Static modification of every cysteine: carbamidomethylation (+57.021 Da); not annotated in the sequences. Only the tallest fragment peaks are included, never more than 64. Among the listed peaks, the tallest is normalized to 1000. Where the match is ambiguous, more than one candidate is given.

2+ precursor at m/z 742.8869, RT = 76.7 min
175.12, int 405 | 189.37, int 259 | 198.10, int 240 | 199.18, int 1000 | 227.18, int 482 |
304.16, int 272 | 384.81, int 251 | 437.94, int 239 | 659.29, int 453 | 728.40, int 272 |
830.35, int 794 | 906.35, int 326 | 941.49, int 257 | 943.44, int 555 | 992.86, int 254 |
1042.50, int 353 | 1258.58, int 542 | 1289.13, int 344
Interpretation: IITDVIGNPEEER (prob. 0.99)
Modified residues: none; Elemental formula: C63H105N17O24; Monoisotopic mass: 1483.7518 Da; Precursor error: +5.0 ppm; Intensity explained: 67%; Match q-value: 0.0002; Protein match: SWI/SNF-related matrix-associated actin-dependent regulator of chromatin subfamily D member 2 (SMARCD2, Q92925); Position in protein: 481-493; Taxon: Homo sapiens
Assigned peaks:
* 175.12 = y1
* 199.18 = a2
* 227.18 = b2
* 304.16 = y2
* 659.29 = y5
* 830.35 = y7
* 943.44 = y8
* 1042.50 = y9
* 1258.58 = y11

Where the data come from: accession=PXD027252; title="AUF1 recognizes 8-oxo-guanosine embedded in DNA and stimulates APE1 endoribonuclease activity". Organism: Homo sapiens. Experimental condition: treatment: bait: dsDNA with 8-oxo-riboG. Protease used: trypsin. The spectra come from Q Exactive, and fragmentation was by HCD.